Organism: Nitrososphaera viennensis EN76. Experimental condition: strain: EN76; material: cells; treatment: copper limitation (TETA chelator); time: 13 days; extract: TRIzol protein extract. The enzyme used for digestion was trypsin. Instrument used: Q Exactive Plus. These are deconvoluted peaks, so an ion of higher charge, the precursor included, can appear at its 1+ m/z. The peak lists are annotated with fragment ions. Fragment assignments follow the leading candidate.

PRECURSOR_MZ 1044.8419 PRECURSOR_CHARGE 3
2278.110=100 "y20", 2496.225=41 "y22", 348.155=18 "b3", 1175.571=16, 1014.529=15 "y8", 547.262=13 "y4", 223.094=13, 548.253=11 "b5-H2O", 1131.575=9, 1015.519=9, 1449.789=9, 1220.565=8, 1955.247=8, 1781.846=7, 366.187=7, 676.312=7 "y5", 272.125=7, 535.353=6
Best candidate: EAFFAAFAPSAELTDDGHLQPLKEWADR (confidence 0.60); or none of these (confidence 0.40)